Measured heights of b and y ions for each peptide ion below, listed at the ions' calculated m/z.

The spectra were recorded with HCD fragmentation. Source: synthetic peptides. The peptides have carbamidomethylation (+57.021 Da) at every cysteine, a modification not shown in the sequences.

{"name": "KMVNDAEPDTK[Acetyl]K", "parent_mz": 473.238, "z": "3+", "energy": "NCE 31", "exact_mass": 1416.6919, "Mz": [147.1128, 294.6441, 315.6765, 317.2183, 359.2112, 418.2660, 473.2541, 533.2930, 588.2810, 630.3457, 659.3181, 759.3883, 788.3607], "RelativeIntensity": [0.08, 0.07, 0.80, 0.19, 0.07, 0.26, 0.19, 0.33, 0.63, 1.00, 0.34, 0.04, 0.08], "label": ["y_1", "b_5 2+", "y_5 2+", "y_2", "b_3", "y_3", "b_4", "y_4", "b_5", "y_5", "b_6", "y_6", "b_7"]}

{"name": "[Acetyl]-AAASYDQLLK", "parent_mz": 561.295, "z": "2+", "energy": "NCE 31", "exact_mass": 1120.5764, "Mz": [147.1128, 185.0921, 256.1292, 260.1969, 343.1612, 373.2809, 390.2185, 433.7346, 469.2531, 501.3395, 616.3665, 779.4298, 866.4618, 937.4989, 1008.5360], "RelativeIntensity": [0.33, 1.00, 0.37, 0.27, 0.09, 0.07, 0.03, 0.03, 0.04, 0.11, 0.27, 0.39, 0.92, 0.29, 0.07], "label": ["y_1", "b_2", "b_3", "y_2", "b_4", "y_3", "y_6 2+", "y_7 2+", "y_8 2+", "y_4", "y_5", "y_6", "y_7", "y_8", "y_9"]}

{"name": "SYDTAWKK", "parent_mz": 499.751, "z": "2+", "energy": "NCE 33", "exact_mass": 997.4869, "Mz": [147.1128, 251.1026, 275.2078, 317.1896, 366.1296, 374.7030, 456.2347, 461.2871, 467.1772, 532.3242, 538.2144, 633.3719, 724.2937, 748.3988, 911.4622], "RelativeIntensity": [0.21, 0.28, 0.37, 0.01, 0.12, 0.03, 0.11, 0.24, 0.03, 0.19, 0.03, 0.39, 0.01, 1.00, 0.07], "label": ["y_1", "b_2", "y_2", "y_5 2+", "b_3", "y_6 2+", "y_7 2+", "y_3", "b_4", "y_4", "b_5", "y_5", "b_6", "y_6", "y_7"]}

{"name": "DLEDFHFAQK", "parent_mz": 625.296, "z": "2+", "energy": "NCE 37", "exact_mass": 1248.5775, "Mz": [147.1128, 229.1183, 275.1714, 315.6715, 346.2085, 358.1609, 389.2057, 446.7192, 473.1878, 493.2769, 567.7825, 620.2562, 630.3358, 757.3151, 777.4042, 892.4312, 904.3835, 975.4207, 1021.4738], "RelativeIntensity": [0.53, 1.00, 0.17, 0.12, 0.50, 0.18, 0.11, 0.09, 0.20, 0.92, 0.03, 0.04, 0.51, 0.33, 0.41, 0.48, 0.19, 0.10, 0.55], "label": ["y_1", "b_2", "y_2", "y_5 2+", "y_3", "b_3", "y_6 2+", "y_7 2+", "b_4", "y_4", "y_9 2+", "b_5", "y_5", "b_6", "y_6", "y_7", "b_7", "b_8", "y_8"]}